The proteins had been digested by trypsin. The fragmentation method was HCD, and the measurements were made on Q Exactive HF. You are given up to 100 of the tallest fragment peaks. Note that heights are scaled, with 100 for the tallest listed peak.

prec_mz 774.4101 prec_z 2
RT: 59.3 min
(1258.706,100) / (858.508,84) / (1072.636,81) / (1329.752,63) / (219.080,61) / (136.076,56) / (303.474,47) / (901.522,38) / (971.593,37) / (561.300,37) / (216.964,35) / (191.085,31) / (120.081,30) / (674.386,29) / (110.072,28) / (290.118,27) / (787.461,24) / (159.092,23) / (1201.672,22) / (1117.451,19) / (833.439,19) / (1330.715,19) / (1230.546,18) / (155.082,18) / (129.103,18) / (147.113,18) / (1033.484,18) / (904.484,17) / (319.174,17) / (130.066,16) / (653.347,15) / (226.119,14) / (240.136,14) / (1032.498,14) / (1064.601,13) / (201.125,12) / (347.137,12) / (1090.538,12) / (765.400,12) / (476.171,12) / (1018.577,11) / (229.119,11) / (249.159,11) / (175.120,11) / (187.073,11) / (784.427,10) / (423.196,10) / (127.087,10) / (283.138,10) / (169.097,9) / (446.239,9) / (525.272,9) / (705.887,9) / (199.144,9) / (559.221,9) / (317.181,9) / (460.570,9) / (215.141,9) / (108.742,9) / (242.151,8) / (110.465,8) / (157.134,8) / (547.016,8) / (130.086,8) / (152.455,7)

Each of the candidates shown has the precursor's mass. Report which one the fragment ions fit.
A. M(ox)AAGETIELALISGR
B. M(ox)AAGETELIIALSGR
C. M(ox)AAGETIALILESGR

C - M(ox)AAGETIALILESGR. Matched b and y fragment ions: 11 for A, 10 for B and 14 for C.

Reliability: 99%
Marked peaks:
* 155.08 = b2-CH4SO
* 175.12 = y1
* 187.07 = int. GE
* 191.09 = a2
* 215.14 = int. TI
* 219.08 = b2
* 226.12 = b3-CH4SO
* 290.12 = b3
* 319.17 = y3
* 347.14 = b4
* 559.22 = b6-H2O
* 561.30 = y5
* 674.39 = y6
* 765.40 = precursor-H2O++
* 787.46 = y7
* 858.51 = y8
* 971.59 = y9
* 1072.64 = y10
* 1201.67 = y11
* 1258.71 = y12
* 1329.75 = y13